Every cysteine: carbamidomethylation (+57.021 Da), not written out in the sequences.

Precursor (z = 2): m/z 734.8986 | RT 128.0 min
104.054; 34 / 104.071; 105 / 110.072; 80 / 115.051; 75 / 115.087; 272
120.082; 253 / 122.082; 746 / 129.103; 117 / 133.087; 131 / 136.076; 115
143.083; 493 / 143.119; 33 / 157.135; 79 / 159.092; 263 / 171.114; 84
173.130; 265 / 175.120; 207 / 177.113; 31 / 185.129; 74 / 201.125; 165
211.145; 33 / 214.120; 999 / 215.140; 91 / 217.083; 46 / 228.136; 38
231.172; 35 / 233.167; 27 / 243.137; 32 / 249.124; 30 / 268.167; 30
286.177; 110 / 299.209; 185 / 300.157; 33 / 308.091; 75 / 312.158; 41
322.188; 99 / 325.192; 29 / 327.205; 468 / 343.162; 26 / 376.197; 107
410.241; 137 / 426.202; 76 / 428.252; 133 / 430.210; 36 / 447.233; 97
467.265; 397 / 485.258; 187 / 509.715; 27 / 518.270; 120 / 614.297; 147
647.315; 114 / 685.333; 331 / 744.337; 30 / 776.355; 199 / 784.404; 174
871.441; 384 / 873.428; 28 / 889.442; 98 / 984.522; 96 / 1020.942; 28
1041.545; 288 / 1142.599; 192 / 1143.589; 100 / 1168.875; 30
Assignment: [Carbamyl]-VALTGLSVAEYFR
Confidence: probable
Lower-ranked matches: none
Mods: carbamylation on the N-terminus
Monoisotopic mass: 1467.7722 Da
Share of listed intensity explained: 68%
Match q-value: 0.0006
Protein match: ATP synthase subunit beta (IscW_ISCW012509, B7QE46)
Protein positions: 317-329
Protein's organism: Ixodes scapularis
Fragment assignments: y1 = 175.120 | y2 = 322.188 | y3 = 485.258 | y4 = 614.297 | y5 = 685.333 | y6 = 784.404 | y7 = 871.441 | y8 = 984.522 | y9 = 1041.545 | y10 = 1142.599 | b1 = 143.083 | b2 = 214.120 | b3 = 327.205 | b4 = 428.252 | b4-H2O = 410.241 | b5-H2O = 467.265 | a1 = 115.087 | a3 = 299.209 | internal GL-CO = 143.119 | internal AL-CO = 157.135 | internal GL = 171.114 | internal LS-CO = 173.130 | internal AL = 185.129 | internal LS = 201.125 | internal LT = 215.140 | internal ALT-H2O = 268.167 | internal ALT = 286.177 | internal VAE = 300.157 | Imm-F = 120.082 | Imm-Y = 136.076

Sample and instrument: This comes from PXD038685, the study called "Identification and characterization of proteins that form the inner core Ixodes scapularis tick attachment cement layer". Organisms in this study: Ixodes scapularis and Oryctolagus cuniculus. Sample details: extract: urea protein extract, trypsin digest. Digestion enzyme: trypsin. The instrument in this experiment was Q Exactive HF.